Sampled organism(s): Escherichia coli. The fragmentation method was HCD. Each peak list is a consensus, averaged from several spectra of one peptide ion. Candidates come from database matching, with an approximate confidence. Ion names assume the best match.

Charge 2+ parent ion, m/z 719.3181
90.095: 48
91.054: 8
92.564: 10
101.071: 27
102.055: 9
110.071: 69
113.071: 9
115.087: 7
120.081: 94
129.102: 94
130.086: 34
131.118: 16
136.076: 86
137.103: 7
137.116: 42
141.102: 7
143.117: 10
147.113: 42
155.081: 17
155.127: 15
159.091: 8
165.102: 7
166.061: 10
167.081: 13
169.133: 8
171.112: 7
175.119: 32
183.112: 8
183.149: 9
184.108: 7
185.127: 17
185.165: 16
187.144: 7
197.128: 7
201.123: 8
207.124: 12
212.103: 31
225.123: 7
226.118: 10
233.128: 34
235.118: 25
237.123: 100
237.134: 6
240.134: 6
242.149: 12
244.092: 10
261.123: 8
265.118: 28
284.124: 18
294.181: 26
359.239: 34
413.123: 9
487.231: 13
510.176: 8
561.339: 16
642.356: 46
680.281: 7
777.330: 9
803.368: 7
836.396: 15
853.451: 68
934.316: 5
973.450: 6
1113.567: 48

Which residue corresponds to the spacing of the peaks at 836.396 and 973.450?
A gap of 137.054 fits histidine (H), residue mass 137.059.

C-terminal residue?
Lysine [K].

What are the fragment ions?
110.07 immonium H | 120.08 immonium F | 129.10 y1-H2O | 130.09 y1-NH3 | 136.08 immonium Y | 147.11 y1 | 237.12 a2 | 265.12 b2 | 294.18 y2 | 413.12 int(HC[Carbamidomethyl]D) | 487.23 y8 2+ | 510.18 int(PHC[Carbamidomethyl]D) | 561.34 y5 | 836.40 y7 | 934.32 b8 | 973.45 y8

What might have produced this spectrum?
TYCPHC[Carbamidomethyl]DGPLFK
Match confidence: firm, 99%

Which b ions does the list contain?
b2 and b8.

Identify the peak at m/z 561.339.
The identity of the m/z 561.339 peak is y5: the last 5 residues (GPLFK), charge 1+.

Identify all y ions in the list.
y1, y2, y5, y7 and y8.

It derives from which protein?
Alkyl hydroperoxide reductase subunit F (ahpF, P35340), residues 343 to 354.